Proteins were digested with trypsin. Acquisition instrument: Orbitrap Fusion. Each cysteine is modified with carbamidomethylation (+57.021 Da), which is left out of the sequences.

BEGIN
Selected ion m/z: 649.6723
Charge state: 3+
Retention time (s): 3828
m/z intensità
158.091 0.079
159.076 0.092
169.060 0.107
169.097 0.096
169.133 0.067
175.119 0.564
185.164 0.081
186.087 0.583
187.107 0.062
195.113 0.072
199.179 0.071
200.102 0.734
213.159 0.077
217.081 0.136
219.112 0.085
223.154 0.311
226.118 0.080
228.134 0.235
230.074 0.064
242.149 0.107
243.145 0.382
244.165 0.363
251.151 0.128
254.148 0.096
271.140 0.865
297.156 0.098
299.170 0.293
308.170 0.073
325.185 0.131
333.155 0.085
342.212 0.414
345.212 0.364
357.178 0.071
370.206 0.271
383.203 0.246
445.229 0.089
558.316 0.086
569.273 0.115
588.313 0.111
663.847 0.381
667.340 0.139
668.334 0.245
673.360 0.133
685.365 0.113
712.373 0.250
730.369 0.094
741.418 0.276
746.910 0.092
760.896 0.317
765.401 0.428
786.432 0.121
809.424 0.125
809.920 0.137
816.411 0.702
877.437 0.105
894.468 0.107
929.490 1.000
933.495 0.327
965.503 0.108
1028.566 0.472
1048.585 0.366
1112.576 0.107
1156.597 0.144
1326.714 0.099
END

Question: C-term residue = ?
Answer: R, arginine.

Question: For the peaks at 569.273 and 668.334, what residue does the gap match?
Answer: With a residue mass of 99.068, valine (V) matches the gap of 99.061.

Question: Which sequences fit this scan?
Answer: TDLPPPPPGAAPAPVQEHR 0.99

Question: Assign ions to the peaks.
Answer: y1 (175.119); y6 (765.401); y13^2+ (663.847); y8 (933.495); y15^2+ (760.896); y14^2+ (712.373); y6^2+ (383.203); y5 (668.334); y16^2+ isotope (809.920); b2 (217.081); internal PVQ (325.185); y16^2+ (809.424); y4 (569.273); y13 (1326.714); internal PGAA (297.156); internal PGA (226.118); y1-17 (158.091); internal VQE (357.178)
Apparently also in the isolation window: AAGAVIDDAAVTPK/2 at m/z 649.85, with b3 (200.102); y2 (244.165); b4 (271.140); y3 (345.212); b5 (370.206); y8 (816.411); y9 (929.490)